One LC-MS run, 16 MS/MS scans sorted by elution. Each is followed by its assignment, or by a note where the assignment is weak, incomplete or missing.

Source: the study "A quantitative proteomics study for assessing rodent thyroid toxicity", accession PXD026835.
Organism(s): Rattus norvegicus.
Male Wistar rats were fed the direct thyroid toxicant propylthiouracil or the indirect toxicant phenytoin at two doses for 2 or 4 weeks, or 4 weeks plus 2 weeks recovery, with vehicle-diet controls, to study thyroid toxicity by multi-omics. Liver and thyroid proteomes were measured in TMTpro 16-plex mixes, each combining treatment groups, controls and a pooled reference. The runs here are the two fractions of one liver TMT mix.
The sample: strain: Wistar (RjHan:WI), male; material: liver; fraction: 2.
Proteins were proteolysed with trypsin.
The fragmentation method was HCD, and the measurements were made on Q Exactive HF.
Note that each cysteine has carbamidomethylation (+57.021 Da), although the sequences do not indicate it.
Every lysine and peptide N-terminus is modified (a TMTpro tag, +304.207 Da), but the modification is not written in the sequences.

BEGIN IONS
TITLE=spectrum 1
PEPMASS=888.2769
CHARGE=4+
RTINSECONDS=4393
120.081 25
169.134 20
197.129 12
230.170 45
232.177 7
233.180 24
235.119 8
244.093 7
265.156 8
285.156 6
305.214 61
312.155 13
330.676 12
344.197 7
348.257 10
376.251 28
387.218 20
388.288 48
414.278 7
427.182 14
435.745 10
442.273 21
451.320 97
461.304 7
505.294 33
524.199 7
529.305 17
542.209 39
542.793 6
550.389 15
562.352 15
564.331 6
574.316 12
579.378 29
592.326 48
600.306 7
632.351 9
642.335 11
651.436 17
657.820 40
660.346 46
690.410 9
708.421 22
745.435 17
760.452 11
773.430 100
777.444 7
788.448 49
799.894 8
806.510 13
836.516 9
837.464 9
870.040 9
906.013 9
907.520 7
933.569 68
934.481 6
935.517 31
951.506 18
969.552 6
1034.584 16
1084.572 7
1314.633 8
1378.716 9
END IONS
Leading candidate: AESPVFVQTDKPIYKPGQTVK isolated at M+1 [firm, 99%]
Fragment annotation:
120.08  imm. F
305.21  intact tag
344.20  internal PVF
348.26  a1
376.25  b1
451.32  y1
505.29  b2
550.39  y2
564.33  a3
574.32  b3-H2O
592.33  b3
651.44  y3
760.45  a5
777.44  internal QTDK
788.45  b5
806.51  internal KPIY
836.52  y5
870.04  y10(2+)
906.01  b11(2+)
907.52  a6
933.57  y6
935.52  b6
1034.58  b7
1378.72  b10

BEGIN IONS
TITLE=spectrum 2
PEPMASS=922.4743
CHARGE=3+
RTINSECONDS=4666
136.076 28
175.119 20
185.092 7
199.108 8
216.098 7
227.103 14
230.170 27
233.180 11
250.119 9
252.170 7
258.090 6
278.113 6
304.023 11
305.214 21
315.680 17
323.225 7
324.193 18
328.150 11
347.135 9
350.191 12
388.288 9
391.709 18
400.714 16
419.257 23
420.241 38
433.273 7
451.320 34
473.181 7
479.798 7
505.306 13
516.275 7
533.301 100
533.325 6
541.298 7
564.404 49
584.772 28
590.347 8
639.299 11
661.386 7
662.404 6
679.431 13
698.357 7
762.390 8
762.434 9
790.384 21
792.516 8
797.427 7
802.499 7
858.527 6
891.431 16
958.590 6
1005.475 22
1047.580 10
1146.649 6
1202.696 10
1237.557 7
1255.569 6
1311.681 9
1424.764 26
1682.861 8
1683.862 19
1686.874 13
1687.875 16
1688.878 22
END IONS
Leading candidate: NNPCTNYSMLPETM[Oxidation]IDLK [tentative, 45%] / NNPCTNYSM[Oxidation]LPETMIDLK [tentative, 40%]
Localization is not certain.
Fragment annotation (first sequence):
136.08  imm. Y
305.21  intact tag
328.15  internal PET
419.26  b1
451.32  y1
473.18  internal NPCT
505.31  a2
516.28  b2-NH3
533.30  b2
564.40  y2
662.40  y3-NH3
679.43  y3
762.39  a4
790.38  b4
792.52  y4
891.43  b5
1005.48  b6
1202.70  y8-CH4SO
1237.56  b8-H2O
1255.57  b8

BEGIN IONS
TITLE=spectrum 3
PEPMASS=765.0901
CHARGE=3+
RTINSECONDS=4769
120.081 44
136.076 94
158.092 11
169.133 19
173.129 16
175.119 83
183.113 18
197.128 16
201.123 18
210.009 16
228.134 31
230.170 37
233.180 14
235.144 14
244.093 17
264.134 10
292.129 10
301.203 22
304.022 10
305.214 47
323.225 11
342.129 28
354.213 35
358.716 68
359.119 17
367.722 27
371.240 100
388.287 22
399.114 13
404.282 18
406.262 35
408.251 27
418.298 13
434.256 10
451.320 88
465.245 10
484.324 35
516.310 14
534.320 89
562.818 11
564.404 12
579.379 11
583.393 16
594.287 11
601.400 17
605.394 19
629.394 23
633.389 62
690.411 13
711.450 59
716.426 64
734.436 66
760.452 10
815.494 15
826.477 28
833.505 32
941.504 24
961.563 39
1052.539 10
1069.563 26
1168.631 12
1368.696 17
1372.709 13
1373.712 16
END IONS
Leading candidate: TQVTVQYVQDN[Deamidated]GAVIPVR isolated at M+1 [good, 90%]
Fragment annotation:
136.08  imm. Y
158.09  y1-NH3
169.13  internal PV-CO
173.13  internal VT-CO
175.12  y1
183.11  internal VT-H2O
197.13  internal PV
201.12  internal VT
228.13  internal QV
244.09  internal QD
264.13  internal QY-CO
292.13  internal QY
305.21  intact tag
354.21  y3-NH3
359.12  internal QDN[Deamidated]
371.24  y3
406.26  b1
484.32  y4
516.31  b2-H2O
534.32  b2
583.39  y5
605.39  a3
633.39  b3
711.45  y7
716.43  b4-H2O
734.44  b4
815.49  b5-H2O
826.48  y8
833.51  b5
941.50  y9
961.56  b6
1052.54  y10-NH3
1069.56  y10
1168.63  y11

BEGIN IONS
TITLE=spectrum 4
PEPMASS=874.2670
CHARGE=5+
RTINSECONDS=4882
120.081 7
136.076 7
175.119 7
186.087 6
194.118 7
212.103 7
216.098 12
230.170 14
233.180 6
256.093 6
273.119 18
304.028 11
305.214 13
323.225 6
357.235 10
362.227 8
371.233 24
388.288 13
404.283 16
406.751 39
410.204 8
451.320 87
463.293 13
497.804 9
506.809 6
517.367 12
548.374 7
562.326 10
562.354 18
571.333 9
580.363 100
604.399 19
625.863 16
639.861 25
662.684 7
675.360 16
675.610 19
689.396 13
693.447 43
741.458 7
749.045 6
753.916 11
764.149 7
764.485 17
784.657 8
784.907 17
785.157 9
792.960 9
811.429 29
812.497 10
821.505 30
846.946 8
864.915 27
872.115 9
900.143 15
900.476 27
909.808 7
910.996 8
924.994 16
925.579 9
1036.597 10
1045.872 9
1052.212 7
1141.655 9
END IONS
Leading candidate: VISHAISEHVEDAGVHSGDATLM[Oxidation]LPTQTISQGAIEK isolated at M+1 [firm, 98%]
Fragment annotation:
186.09  internal QG
216.10  internal SQ
273.12  internal SQG
305.21  intact tag
362.23  b4-H2O(2+)
371.23  b4(2+)
404.28  b1
406.75  b5(2+)
451.32  y1
463.29  b6(2+)
497.80  b7-H2O(2+)
506.81  b7(2+)
517.37  b2
562.33  b8-H2O(2+)
562.35  y2-H2O
571.33  b8(2+)
580.36  y2
604.40  b3
625.86  y9(2+)
639.86  b9(2+)
662.68  b16(3+)
689.40  b10(2+)
693.45  y3
741.46  b4
749.05  b19(3+)
753.92  b11(2+)
764.49  y4
811.43  b12(2+)
812.50  b5
821.51  y5
846.95  b13(2+)
924.99  b15(2+)
925.58  b6
1036.60  y7
1141.66  b8

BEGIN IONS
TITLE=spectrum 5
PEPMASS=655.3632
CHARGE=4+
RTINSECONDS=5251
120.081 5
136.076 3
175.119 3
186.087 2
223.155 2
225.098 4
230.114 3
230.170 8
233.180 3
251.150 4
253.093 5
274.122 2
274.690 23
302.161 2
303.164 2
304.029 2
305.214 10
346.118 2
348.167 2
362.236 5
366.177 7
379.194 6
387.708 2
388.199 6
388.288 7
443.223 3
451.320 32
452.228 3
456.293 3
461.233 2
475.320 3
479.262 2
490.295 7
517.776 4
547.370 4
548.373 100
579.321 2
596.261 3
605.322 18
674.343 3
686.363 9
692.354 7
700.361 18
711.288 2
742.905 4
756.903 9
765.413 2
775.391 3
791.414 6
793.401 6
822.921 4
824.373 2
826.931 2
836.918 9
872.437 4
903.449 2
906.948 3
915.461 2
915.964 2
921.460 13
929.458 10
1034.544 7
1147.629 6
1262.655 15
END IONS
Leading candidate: GQDSTQLLDHLCANVIPK isolated at M+1 [firm, 99%]
Fragment annotation:
186.09  internal AN
223.16  internal HL-CO
225.10  internal DH-CO
230.11  internal TQ
251.15  internal HL
253.09  internal DH
274.12  internal LC
274.69  y2(2+)
305.21  intact tag
346.12  internal CAN
362.24  b1
366.18  internal LDH
451.32  y1
479.26  internal LLDH
490.30  b2
548.37  y2
605.32  b3
674.34  b4-H2O
692.35  b4
700.36  b10(2+)
756.90  b11(2+)
775.39  b5-H2O
793.40  b5
836.92  b12(2+)
872.44  b13(2+)
903.45  b6-H2O
921.46  b6
929.46  b14(2+)
1034.54  b7
1147.63  b8
1262.66  b9

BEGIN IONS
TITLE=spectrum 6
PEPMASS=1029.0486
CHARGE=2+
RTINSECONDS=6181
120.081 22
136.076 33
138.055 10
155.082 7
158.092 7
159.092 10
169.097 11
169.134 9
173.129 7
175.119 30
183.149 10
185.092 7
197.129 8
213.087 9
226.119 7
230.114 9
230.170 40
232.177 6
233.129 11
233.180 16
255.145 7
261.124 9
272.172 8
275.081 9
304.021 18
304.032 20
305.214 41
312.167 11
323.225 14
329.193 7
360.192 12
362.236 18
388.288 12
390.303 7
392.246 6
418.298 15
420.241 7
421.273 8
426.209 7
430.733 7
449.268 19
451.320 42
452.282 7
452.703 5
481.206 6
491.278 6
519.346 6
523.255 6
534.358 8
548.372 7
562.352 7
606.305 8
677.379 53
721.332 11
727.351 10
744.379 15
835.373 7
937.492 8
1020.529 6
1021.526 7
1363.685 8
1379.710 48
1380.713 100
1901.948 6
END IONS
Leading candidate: GSIDPYVYLPFGNGPR isolated at M+1 [firm, 99%]
Fragment annotation:
120.08  imm. F
136.08  imm. Y
158.09  y1-NH3
175.12  y1
255.15  y2-NH3
272.17  y2
305.21  intact tag
312.17  y3-NH3
329.19  y3
360.19  internal PYV
362.24  b1
421.27  a2
426.21  y4-NH3
449.27  b2
523.26  internal PYVY
534.36  a3
562.35  b3
677.38  b4
727.35  y7-NH3
744.38  y7
937.49  b6
1020.53  y9
1021.53  y9 iso1
1379.71  y12
1380.71  y12 iso1

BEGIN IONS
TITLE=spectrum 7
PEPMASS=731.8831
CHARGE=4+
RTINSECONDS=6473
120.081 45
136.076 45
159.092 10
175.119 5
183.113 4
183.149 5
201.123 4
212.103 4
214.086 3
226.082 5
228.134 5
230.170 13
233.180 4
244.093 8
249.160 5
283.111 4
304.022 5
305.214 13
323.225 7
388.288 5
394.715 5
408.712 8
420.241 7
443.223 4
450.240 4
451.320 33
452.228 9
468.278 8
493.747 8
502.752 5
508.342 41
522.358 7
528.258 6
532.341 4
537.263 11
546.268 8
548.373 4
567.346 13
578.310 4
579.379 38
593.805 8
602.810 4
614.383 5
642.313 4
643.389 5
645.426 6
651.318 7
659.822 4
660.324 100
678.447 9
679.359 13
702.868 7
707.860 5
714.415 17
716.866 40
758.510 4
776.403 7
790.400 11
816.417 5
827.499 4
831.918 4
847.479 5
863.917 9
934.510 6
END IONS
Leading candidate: DGTTHSTSLDLFM[Oxidation]YLNEVAGK isolated at M+1 [firm, 99%]
Fragment annotation:
120.08  imm. F
136.08  imm. Y
183.11  internal SL-H2O
201.12  internal SL
226.08  internal NE-H2O
228.13  internal LN
244.09  internal NE
305.21  intact tag
408.71  b5(2+)
420.24  b1
443.22  b6-H2O(2+)
451.32  y1
452.23  b6(2+)
493.75  b7-H2O(2+)
502.75  b7(2+)
508.34  y2
537.26  b8-H2O(2+)
546.27  b8(2+)
578.31  b3
579.38  y3
593.81  b9-H2O(2+)
602.81  b9(2+)
651.32  b10-H2O(2+)
660.32  b10(2+)
678.45  y4
679.36  b4
707.86  b11-H2O(2+)
716.87  b11(2+)
790.40  b12(2+)
816.42  b5
863.92  b13(2+)

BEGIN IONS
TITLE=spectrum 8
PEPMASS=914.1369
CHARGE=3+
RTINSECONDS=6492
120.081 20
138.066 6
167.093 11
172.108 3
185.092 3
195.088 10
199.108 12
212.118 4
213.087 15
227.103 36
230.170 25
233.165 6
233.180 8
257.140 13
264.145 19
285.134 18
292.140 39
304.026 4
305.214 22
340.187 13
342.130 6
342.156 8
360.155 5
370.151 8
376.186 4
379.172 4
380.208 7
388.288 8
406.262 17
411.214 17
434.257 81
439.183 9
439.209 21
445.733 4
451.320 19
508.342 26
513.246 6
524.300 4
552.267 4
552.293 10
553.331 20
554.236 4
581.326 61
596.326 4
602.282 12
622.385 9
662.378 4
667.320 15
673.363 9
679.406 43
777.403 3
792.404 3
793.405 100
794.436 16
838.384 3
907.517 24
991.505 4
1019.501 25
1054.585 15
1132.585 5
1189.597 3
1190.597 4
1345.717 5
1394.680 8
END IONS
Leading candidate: EFPDPEIFDPGHFLDGNGK isolated at M+1 [firm, 99%]
Fragment annotation:
120.08  imm. F
167.09  internal GH-CO
185.09  internal PD-CO
195.09  internal GH
199.11  internal PE-CO
213.09  internal PD
227.10  internal PE
257.14  internal HF-CO
285.13  internal HF
292.14  internal PGH
305.21  intact tag
340.19  internal PEI
342.13  internal DPE
342.16  internal GHF
360.16  internal FPD
376.19  internal IFD
406.26  a1
434.26  b1
439.18  internal PDPE
439.21  internal PGHF
451.32  y1
508.34  y2
513.25  internal HFLD
552.27  internal PDPEI
552.29  internal PGHFL
553.33  a2
581.33  b2
596.33  y8(2+)
602.28  internal PEIFD
622.39  y3
662.38  y4-NH3
667.32  internal PGHFLD
673.36  y10(2+)
679.41  y4
777.40  y5-NH3
793.41  b4
794.44  y5
907.52  y6
991.51  a6
1019.50  b6
1054.59  y7
1132.59  b7
1345.72  y10
1394.68  b9

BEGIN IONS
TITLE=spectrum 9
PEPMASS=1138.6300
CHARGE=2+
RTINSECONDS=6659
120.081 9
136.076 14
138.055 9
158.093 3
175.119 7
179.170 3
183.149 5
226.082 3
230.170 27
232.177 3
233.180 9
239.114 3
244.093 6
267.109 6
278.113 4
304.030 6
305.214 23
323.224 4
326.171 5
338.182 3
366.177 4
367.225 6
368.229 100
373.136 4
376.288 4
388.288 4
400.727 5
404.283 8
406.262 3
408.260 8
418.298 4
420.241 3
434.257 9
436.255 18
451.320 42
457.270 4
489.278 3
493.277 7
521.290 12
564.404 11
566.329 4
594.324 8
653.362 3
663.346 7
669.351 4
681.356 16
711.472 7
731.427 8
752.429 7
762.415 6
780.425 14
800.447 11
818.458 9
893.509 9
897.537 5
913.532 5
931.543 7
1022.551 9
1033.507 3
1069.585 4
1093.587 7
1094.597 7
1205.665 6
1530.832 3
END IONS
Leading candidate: MGTSVLEALGDGEFIK isolated at M+1 [firm, 99%]
Fragment annotation:
120.08  imm. F
305.21  intact tag
408.26  a1
436.26  b1
451.32  y1
493.28  b2
564.40  y2
566.33  a3
594.32  b3
653.36  a4
663.35  b4-H2O
681.36  b4
711.47  y3
752.43  a5
762.42  b5-H2O
780.43  b5
893.51  b6
897.54  y5
1022.55  b7
1069.59  y7
1093.59  b8
1094.60  b8 iso1

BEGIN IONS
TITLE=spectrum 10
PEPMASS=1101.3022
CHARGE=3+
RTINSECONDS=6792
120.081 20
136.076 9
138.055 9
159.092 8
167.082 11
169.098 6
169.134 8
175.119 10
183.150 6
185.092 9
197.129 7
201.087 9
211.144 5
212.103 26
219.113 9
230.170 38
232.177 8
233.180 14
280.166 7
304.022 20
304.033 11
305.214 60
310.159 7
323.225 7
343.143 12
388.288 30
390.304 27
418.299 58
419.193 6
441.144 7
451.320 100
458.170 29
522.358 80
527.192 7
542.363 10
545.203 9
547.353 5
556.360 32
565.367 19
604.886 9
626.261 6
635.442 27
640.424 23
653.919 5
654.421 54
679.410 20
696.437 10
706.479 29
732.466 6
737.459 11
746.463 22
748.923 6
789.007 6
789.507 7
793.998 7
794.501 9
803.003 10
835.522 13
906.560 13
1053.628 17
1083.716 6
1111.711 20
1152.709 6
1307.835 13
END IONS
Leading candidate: IFNKPVPSLPNMDSVFAEAIAK isolated at M+1 [firm, 98%]
Fragment annotation:
120.08  imm. F
167.08  internal PS-H2O
169.13  internal PV-CO
183.15  internal LP-CO
185.09  internal PS
197.13  internal PV
201.09  internal AE
211.14  internal LP
212.10  internal PN
219.11  internal FA
305.21  intact tag
343.14  internal PNM
390.30  a1
418.30  b1
419.19  internal FAEA
451.32  y1
458.17  internal PNMD
522.36  y2
545.20  internal PNMDS
547.35  b2-H2O
556.36  b4(2+)
565.37  b2
604.89  b5(2+)
635.44  y3
654.42  b6(2+)
679.41  b3
706.48  y4
737.46  b8-H2O(2+)
746.46  b8(2+)
794.00  b9-H2O(2+)
794.50  b9-H2O(2+) iso1
803.00  b9(2+)
835.52  y5
906.56  y6
1053.63  y7
1083.72  a4
1111.71  b4
1307.84  b6

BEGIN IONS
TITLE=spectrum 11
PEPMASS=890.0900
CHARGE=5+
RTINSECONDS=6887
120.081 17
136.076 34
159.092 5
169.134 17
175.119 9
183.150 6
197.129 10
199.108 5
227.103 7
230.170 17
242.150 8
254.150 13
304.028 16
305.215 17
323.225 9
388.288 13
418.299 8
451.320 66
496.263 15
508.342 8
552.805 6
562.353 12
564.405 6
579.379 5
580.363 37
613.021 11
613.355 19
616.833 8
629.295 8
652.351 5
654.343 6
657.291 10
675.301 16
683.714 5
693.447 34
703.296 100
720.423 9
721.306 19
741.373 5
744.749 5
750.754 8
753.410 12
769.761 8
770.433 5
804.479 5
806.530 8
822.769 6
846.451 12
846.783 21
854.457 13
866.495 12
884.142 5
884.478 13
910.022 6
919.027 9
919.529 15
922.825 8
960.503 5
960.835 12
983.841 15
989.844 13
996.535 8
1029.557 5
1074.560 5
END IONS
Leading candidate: ESGYLHIQATKPDTVGCALNDSPVGLAAYILEK isolated at M+3 [firm, 98%]
Fragment annotation:
136.08  imm. Y
242.15  internal GLA
254.15  internal PVG
305.22  intact tag
451.32  y1
496.26  b6(2+)
552.81  b7(2+)
562.35  y2-H2O
580.36  y2
613.02  b11(3+)
613.36  b11(3+) iso1
616.83  b8(2+)
652.35  b9(2+)
683.71  b13(3+)
693.45  y3
741.37  b4
806.53  y4
822.77  b17(3+)
846.45  b18(3+)
846.78  b18(3+) iso1
854.46  b5
884.14  b19(3+)
884.48  b19(3+) iso1
910.02  b11-H2O(2+)
919.03  b11(2+)
919.53  b11(2+) iso1
960.50  b21(3+)
960.84  b21(3+) iso1

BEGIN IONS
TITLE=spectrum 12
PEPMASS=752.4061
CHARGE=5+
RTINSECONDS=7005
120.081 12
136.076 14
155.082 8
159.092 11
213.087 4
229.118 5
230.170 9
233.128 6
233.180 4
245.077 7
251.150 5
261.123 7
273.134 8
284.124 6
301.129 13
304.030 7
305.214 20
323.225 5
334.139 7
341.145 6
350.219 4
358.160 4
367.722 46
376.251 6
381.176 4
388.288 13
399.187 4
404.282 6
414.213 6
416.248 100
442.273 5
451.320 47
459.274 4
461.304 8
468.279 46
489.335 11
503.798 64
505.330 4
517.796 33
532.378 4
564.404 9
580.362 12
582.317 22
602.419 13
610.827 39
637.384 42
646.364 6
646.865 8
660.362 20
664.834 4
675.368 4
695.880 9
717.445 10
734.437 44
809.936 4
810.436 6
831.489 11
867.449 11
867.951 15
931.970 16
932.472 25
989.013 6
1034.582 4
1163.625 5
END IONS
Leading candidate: ALIDM[Oxidation]YAEGVADLDEIVLHYPYIPPGEK isolated at M+2 [good, 90%]
Fragment annotation:
136.08  imm. Y
284.12  internal PGE
305.21  intact tag
350.22  internal VLH
358.16  internal LDE
367.72  y4(2+)
376.25  b1
381.18  internal PPGE
414.21  internal LHY
416.25  y5(2+)
451.32  y1
489.34  b2
580.36  y2
602.42  b3
637.38  y3
675.37  y9-H2O(2+)
717.45  b4
734.44  y4
831.49  y5
1034.58  b7-CH4SO
1163.63  b8-CH4SO

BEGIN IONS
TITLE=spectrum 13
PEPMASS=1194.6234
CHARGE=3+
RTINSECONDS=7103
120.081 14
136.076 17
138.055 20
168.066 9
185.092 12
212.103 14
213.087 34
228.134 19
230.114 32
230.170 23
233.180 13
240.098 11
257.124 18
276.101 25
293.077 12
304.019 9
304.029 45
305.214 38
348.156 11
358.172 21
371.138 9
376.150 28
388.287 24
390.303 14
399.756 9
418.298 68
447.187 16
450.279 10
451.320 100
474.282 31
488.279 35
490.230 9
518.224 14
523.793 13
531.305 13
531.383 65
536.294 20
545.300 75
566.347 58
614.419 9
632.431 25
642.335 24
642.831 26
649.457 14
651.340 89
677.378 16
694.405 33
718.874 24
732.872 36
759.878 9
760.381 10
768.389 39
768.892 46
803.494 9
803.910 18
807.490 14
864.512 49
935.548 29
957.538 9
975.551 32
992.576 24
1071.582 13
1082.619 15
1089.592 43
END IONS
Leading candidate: LLTMEM[Oxidation]NPDYAAITQQMLNFAGLQDK isolated at M+1 [tentative, 45%] / LLTM[Oxidation]EMNPDYAAITQQMLNFAGLQDK isolated at M+1 [speculative, 25%] / LLTMEMNPDYAAITQQM[Oxidation]LNFAGLQDK isolated at M+1 [speculative, 15%] / something else [speculative, 15%]
Localization is not certain.
Fragment annotation (first sequence):
120.08  imm. F
136.08  imm. Y
305.21  intact tag
358.17  internal TQQ
376.15  internal PDY
390.30  a1
418.30  b1
447.19  internal PDYA
451.32  y1
518.22  internal PDYAA
531.38  b2
566.35  y2
614.42  b3-H2O
632.43  b3
677.38  y3-NH3
694.41  y3
807.49  y4
864.51  y5
935.55  y6
975.55  b6-CH4SO
1082.62  y7
1089.59  b7-CH4SO

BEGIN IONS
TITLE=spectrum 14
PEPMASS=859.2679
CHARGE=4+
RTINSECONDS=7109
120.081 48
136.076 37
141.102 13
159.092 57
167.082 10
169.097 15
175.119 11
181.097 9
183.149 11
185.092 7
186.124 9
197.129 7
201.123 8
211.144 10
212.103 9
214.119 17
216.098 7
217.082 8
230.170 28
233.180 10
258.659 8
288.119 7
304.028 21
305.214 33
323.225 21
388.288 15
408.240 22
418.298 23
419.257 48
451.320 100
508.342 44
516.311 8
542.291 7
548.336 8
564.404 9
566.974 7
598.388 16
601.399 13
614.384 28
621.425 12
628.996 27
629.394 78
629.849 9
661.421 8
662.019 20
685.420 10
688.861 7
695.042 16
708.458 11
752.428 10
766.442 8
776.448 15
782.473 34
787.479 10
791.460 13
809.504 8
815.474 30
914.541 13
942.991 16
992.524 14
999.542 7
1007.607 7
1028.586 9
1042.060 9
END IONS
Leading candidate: NPLWVNVSSPPLLKDELLTSLGK isolated at M+1 [firm, 99%]
Fragment annotation:
159.09  imm. W
305.21  intact tag
419.26  b1
451.32  y1
508.34  y2
516.31  b2
601.40  a3
621.43  y3
629.39  b3
661.42  internal LKD
708.46  y4
787.48  a4
809.50  y5
815.47  b4
914.54  b5
1028.59  b6

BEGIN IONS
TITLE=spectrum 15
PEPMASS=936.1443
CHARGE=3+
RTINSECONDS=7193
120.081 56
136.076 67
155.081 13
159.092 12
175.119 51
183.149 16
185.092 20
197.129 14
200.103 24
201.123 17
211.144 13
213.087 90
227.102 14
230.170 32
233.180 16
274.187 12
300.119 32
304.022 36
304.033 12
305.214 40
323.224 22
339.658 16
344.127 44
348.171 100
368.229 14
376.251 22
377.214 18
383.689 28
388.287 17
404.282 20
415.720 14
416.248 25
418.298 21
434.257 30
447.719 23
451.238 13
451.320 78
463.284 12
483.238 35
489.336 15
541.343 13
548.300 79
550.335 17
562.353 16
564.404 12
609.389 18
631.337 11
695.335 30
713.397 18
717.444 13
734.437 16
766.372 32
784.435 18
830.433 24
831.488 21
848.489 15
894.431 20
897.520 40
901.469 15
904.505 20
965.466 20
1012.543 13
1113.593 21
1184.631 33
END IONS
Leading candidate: ENM[Oxidation]AQALSPDMLATDLAYYLVR isolated at M+1 [firm, 99%]
Fragment annotation:
136.08  imm. Y
175.12  y1
274.19  y2
300.12  internal SPD
305.21  intact tag
344.13  internal PDM
434.26  b1
548.30  b2
550.34  y4
631.34  b3-CH4SO
695.34  b3
713.40  y5
766.37  b4
784.44  y6
830.43  b5-CH4SO
894.43  b5
897.52  y7
901.47  b6-CH4SO
965.47  b6
1012.54  y8
1113.59  y9
1184.63  y10

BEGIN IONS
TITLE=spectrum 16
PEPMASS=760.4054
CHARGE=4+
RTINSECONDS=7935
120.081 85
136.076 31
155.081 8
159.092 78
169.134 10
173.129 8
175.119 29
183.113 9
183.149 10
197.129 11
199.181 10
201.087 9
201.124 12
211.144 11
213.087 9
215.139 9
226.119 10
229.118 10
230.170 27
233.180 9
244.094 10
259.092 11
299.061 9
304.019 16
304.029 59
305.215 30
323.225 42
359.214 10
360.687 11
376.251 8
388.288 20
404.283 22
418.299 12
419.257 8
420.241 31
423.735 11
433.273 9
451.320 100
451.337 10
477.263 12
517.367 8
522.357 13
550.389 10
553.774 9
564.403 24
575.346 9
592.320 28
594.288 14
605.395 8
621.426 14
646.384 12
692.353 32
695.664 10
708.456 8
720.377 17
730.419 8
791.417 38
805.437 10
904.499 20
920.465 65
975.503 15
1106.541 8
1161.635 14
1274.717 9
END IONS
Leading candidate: N[Deamidated]GTNLDWATAETLALGSLLAQGFNVR isolated at M+1 [good, 90%]
Fragment annotation:
120.08  imm. F
159.09  imm. W
175.12  y1
305.22  intact tag
420.24  b1
477.26  b2
592.32  y5
692.35  b4
720.38  y6
791.42  y7
805.44  b5
904.50  y8
920.47  b6
1106.54  b7
1161.64  y11
1274.72  y12